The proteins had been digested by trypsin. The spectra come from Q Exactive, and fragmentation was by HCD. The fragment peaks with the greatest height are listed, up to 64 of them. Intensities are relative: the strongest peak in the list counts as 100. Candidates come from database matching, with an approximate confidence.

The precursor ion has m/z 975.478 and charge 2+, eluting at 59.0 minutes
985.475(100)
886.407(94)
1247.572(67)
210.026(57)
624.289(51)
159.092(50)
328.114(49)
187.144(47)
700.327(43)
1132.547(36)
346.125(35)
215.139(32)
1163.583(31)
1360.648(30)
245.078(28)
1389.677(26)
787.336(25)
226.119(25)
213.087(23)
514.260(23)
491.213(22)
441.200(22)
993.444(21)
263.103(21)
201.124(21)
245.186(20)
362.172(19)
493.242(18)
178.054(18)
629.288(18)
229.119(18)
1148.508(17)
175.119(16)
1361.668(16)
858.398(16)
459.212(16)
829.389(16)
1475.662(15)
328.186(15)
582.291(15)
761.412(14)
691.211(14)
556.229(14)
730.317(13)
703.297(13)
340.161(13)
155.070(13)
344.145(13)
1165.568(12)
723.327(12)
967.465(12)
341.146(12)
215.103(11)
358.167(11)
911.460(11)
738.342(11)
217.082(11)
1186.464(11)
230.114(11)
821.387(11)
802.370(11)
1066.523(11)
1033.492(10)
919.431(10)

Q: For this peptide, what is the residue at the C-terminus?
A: Leucine or isoleucine (L/I).

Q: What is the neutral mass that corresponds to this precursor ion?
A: 1948.941 Da, i.e. (m/z − 1.00728) × 2.

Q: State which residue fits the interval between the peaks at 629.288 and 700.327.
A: It works out to 71.039, which fits alanine (A) (residue mass 71.037).

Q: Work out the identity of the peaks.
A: 159.092 is Imm-W | 245.186 is y2+ | 328.114 is int. DET-H2O | 344.145 is int. DID | 346.125 is int. DET | 362.172 is int. VFD | 459.212 is int. IDET | 491.213 is int. FDID | 493.242 is b10++ | 514.260 is b6+ | 624.289 is b12++ | 629.288 is b7+ | 700.327 is b8+ | 738.342 is b14++ | 886.407 is b9+ | 967.465 is b10-H2O+ | 985.475 is b10+ | 1132.547 is b11+ | 1247.572 is b12+ | 1360.648 is b13+

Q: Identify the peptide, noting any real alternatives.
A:
  VGGDGKDAWVFDIDETLL | 0.99